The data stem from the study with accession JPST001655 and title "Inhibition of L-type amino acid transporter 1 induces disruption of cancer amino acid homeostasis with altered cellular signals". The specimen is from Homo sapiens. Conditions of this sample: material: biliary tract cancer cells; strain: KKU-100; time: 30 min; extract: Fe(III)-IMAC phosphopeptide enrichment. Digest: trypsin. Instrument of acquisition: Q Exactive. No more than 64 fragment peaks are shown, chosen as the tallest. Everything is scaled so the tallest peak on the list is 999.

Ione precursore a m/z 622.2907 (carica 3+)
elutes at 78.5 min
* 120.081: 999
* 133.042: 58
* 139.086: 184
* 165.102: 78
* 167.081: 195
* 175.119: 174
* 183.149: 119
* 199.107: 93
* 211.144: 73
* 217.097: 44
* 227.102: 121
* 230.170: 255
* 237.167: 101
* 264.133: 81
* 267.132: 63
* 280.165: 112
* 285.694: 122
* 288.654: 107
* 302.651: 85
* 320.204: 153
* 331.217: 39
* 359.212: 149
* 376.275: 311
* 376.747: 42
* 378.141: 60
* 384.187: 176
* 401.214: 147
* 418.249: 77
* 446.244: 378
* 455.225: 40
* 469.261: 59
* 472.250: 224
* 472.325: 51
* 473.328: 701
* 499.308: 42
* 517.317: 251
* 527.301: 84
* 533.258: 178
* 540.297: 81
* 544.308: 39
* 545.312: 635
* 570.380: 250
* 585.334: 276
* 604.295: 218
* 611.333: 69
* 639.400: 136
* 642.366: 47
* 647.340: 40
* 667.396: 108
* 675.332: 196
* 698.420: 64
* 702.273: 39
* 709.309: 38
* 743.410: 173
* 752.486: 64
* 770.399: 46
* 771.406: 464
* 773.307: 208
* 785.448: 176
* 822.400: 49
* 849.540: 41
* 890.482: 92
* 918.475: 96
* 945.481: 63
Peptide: [+229.1629]-S[+79.9663]M[+15.9949]SAAFC[+57.0215]SLLAPER (0.55) or [+229.1629]-SM[+15.9949]S[+79.9663]AAFC[+57.0215]SLLAPER (0.45)
Positional isomers that this scan does not fully resolve.
Precursor neutral mass: 1863.850 Da
Marked peaks (top candidate): immonium F at 120.081 | immonium C(cam) at 133.042 | y1 at 175.119 | whole tag at 230.170 | y3-NH3 at 384.187 | y3 at 401.214 | y4-NH3 at 455.225 | y4 at 472.250 | b3-H3PO4 at 533.258 | y5 at 585.334 | b4-H3PO4 at 604.295 | b5-H3PO4 at 675.332 | y6 at 698.420 | b4 at 702.273 | b5-CH4SO at 709.309 | b5 at 773.307 | y7 at 785.448 | b6-H3PO4 at 822.400 | y8 at 945.481